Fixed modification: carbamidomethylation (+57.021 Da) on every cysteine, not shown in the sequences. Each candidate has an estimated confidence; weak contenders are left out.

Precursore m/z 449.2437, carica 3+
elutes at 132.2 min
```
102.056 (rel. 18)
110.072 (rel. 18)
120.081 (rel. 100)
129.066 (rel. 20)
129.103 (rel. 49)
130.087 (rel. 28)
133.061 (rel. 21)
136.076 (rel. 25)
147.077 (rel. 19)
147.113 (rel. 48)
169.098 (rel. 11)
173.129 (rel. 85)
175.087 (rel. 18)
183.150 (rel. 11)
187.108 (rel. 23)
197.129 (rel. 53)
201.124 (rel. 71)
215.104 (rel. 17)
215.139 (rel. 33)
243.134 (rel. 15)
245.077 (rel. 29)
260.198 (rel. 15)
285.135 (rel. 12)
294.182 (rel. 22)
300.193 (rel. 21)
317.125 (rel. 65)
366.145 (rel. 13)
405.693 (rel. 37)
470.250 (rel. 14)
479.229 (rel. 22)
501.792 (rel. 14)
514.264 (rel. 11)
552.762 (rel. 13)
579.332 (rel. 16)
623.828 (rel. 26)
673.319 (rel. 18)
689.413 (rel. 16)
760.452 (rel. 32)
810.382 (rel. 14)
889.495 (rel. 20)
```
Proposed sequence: VDELEAALRMAK (prob. 99%)
PTMs: none | Molecular formula: C57H100N16O19S | Monoisotopic mass: 1344.7071 Da | Precursor mass error: +1.6 ppm | Bond coverage: 7 of 11 | Source protein: Keratin, type II cytoskeletal 78 (KRT78, Q8N1N4) | Residues: 375-386 | Taxon: Homo sapiens | Measured neutral mass: 1344.709 Da
Assigned peaks: [(102.056, "E immonium"), (129.103, "y(1)-H2O"), (130.087, "y(1)-NH3"), (147.113, "y(1)"), (187.108, "a(2)"), (201.124, "y(2)-NH3"), (215.104, "b(2)"), (501.792, "y(9)++"), (623.828, "y(11)++"), (689.413, "y(6)"), (760.452, "y(7)"), (889.495, "y(8)")]

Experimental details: The sample under study is from Homo sapiens. Experimental condition: material: colorectal tissue, microdissected cells (FFPE); clinical group: adenoma. The peptides result from digestion with trypsin. MS/MS fragmentation: HCD.